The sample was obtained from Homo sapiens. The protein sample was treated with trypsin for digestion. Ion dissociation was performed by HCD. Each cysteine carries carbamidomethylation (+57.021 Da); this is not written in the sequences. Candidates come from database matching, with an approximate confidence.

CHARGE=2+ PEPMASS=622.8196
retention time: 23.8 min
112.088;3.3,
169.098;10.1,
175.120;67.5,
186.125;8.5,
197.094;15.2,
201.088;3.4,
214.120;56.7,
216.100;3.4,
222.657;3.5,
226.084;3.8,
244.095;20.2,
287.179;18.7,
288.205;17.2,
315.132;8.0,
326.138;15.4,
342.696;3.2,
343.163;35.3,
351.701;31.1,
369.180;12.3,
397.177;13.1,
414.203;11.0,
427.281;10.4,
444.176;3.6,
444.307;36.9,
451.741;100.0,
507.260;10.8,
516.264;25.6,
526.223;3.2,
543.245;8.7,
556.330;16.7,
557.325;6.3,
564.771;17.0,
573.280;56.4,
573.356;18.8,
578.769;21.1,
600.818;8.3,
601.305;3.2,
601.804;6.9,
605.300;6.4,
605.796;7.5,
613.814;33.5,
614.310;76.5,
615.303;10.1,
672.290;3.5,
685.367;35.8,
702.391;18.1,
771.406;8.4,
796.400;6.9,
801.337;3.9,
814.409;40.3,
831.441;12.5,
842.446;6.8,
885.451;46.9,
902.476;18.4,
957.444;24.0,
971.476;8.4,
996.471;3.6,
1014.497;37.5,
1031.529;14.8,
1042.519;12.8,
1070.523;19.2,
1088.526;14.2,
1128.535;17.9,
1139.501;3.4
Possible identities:
1. VNEAEEERLR, probability 99%
Mods: none
Formula: C50H85N17O20
Monoisotopic mass: 1243.6157 Da
Matched intensity: 86%
Protein's organism: Homo sapiens
Observed mass: 1243.625 Da
Peak annotations:
112.088	imm. R-NH3
175.120	y1
186.125	a2
197.094	b2-NH3
201.088	internal EA
214.120	b2
216.100	internal NE-CO
226.084	internal NE-H2O
244.095	internal NE
288.205	y2
315.132	internal NEA
326.138	b3-NH3
342.696	y5-H2O++
343.163	b3
351.701	y5++
397.177	b4-NH3
414.203	b4
427.281	y3-NH3
444.176	internal NEAE
444.307	y3
451.741	y7++
507.260	y8-H2O++
516.264	y8++
526.223	b5-NH3
543.245	b5
556.330	y4-NH3
564.771	y9-NH3++
573.280	y9++
573.356	y4
613.814	p-H2O++
614.310	p-NH3++
672.290	b6
685.367	y5-NH3
702.391	y5
801.337	b7
814.409	y6-NH3
831.441	y6
885.451	y7-NH3
902.476	y7
957.444	b8
1014.497	y8-NH3
1031.529	y8
1042.519	a9
1070.523	b9
1128.535	y9-NH3